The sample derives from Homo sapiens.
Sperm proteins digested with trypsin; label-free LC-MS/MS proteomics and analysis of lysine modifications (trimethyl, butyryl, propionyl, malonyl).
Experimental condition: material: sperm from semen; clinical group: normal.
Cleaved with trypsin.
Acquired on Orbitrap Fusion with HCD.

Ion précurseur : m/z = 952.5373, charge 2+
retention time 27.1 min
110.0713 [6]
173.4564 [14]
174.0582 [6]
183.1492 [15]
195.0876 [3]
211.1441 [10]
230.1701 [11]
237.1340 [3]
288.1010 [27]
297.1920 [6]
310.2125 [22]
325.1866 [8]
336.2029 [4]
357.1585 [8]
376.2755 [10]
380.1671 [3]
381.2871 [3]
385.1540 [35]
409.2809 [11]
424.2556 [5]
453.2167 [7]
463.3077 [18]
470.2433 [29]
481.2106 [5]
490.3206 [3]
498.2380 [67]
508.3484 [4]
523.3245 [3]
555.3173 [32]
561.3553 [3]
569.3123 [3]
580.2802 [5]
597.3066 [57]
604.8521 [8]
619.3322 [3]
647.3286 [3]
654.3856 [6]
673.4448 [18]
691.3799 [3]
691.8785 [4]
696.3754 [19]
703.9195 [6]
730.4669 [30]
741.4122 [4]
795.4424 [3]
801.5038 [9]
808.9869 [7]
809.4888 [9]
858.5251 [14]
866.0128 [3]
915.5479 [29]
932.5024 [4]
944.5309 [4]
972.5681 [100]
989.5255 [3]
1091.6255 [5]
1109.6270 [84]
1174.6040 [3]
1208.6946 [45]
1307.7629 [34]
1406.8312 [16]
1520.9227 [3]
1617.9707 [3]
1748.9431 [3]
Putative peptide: (+42.01)-MNPIVVVHGGGAGPISK(+229.16)
Reliability: 99%
Other candidates: none
PTMs: acetylation on the N-terminus and a TMT 6/10/11-plex tag on K17
Calculated monoisotopic mass: 1903.0552 Da
Mass error: +2.5 ppm
Protein match: Isoaspartyl peptidase/L-asparaginase (ASRGL1, Q7L266)
Organism: Homo sapiens
Measured neutral mass: 1903.060 Da
Fragment matches:
110.0713 immonium H
174.0582 b1
183.1492 PI-28 internal
195.0876 HG internal
211.1441 PI internal
230.1701 cleaved tag
237.1340 VH internal
288.1010 b2
310.2125 PIV internal
325.1866 NPI internal
336.2029 VVH internal
357.1585 a3
376.2755 y1
385.1540 b3
409.2809 PIVV internal
424.2556 NPIV internal
463.3077 y2
470.2433 a4
481.2106 b4-17
498.2380 b4
508.3484 PIVVV internal
555.3173 y10^2
569.3123 a5
580.2802 b5-17
597.3066 b5
604.8521 y11^2
654.3856 y12^2
673.4448 y4
696.3754 b6
703.9195 y13^2
730.4669 y5
795.4424 b7
801.5038 y6
808.9869 y15^2
809.4888 y15^2+i
858.5251 y7
866.0128 y16^2
915.5479 y8
932.5024 b8
972.5681 y9
989.5255 b9
1091.6255 y10-18
1109.6270 y10
1174.6040 b12
1208.6946 y11
1307.7629 y12
1406.8312 y13